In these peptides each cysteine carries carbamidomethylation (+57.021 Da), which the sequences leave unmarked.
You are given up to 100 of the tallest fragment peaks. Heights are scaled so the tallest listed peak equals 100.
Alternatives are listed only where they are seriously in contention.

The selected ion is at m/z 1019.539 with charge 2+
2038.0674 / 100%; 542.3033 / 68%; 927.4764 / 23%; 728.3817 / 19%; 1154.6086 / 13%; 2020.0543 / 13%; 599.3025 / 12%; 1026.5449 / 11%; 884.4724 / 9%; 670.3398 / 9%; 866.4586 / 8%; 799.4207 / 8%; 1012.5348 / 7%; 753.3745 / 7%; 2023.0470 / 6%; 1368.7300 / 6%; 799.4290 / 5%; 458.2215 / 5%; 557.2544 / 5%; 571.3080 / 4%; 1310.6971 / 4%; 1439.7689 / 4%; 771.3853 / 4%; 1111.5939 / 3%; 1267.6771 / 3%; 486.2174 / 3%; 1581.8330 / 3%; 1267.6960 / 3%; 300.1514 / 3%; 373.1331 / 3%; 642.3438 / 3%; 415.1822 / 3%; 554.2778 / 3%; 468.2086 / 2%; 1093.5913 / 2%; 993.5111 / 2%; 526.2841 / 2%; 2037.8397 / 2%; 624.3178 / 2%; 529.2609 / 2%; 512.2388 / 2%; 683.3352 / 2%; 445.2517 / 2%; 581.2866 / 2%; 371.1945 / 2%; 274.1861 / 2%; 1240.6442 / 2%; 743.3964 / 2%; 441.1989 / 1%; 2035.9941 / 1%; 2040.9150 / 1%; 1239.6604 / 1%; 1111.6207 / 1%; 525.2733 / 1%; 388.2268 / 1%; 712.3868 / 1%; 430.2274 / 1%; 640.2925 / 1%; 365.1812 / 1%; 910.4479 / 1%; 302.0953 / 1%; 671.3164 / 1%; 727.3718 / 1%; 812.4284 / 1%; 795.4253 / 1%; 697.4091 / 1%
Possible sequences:
1) LGEDALATLQVQAWPGNVR: 99%
Chemical formula: C90H144N26O28 | Matched intensity: 84% | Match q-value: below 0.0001 | Protein's organism: Caulobacter vibrioides | Neutral mass: 2037.063 Da | Order not shown by the fragments: L1-E3, V18-R19
Fragment ions:
m/z 2038.0674: precursor
m/z 542.3033: y5
m/z 927.4764: y8
m/z 728.3817: y6
m/z 1154.6086: y10
m/z 599.3025: b6
m/z 1026.5449: y9
m/z 884.4724: b9
m/z 670.3398: b7
m/z 866.4586: b9-H2O
m/z 799.4207: y7
m/z 1012.5348: b10
m/z 753.3745: b8-H2O
m/z 1368.7300: y12
m/z 458.2215: a5
m/z 571.3080: a6
m/z 1310.6971: b13
m/z 1439.7689: y13
m/z 771.3853: b8
m/z 1111.5939: b11
m/z 486.2174: b5
m/z 1267.6960: y11
m/z 300.1514: b3
m/z 373.1331: internal GEDA
m/z 642.3438: a7
m/z 415.1822: b4
m/z 468.2086: b5-H2O
m/z 1093.5913: b11-H2O
m/z 445.2517: y4
m/z 581.2866: b6-H2O
m/z 371.1945: internal DALA
m/z 274.1861: y2
m/z 743.3964: a8
m/z 1239.6604: b12
m/z 525.2733: y5-NH3
m/z 388.2268: y3
m/z 910.4479: y8-NH3
m/z 302.0953: internal GED

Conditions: This sample is of Caulobacter vibrioides NA1000 origin. Experimental condition: strain: NA1000; material: whole cells. Digested with trypsin. Instrument | timsTOF Pro.